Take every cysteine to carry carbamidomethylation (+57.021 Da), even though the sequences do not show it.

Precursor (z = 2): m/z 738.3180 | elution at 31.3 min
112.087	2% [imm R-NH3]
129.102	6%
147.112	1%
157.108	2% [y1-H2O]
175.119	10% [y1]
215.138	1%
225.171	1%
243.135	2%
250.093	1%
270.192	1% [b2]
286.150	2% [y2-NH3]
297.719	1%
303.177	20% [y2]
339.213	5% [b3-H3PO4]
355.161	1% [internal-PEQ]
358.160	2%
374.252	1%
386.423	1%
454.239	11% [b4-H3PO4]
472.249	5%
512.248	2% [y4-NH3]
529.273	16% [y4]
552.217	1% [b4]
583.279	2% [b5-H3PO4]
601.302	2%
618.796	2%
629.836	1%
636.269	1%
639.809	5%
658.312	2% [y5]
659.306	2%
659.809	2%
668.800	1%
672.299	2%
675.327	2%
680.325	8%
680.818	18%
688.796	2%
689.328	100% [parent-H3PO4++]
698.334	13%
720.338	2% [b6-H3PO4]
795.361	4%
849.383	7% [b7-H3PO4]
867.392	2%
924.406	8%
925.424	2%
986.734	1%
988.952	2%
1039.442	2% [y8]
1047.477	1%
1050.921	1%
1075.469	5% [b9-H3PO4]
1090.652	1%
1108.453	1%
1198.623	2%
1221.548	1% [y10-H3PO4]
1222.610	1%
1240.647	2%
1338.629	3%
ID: RLS(ph)DEHEPEQR - very strong, 99%
Formula: C56H91N20O25P; Mass error: +0.9 ppm; Matched intensity: 62%; Cleavages seen: 7 of 10; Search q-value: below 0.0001; From protein: Lariat debranching enzyme (DBR1, Q9UK59)

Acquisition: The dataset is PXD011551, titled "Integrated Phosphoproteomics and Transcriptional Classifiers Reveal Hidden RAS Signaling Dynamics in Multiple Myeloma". The origin of the sample is Homo sapiens. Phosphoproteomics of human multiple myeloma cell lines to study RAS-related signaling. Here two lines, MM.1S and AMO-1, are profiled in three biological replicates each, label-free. Recorded for this sample: health: multiple myeloma; strain: AMO-1; extract: phosphopeptide enrichment (Fe3+-IMAC). For digestion, trypsin was used. Fragmentation by HCD; spectra measured on Q Exactive Plus.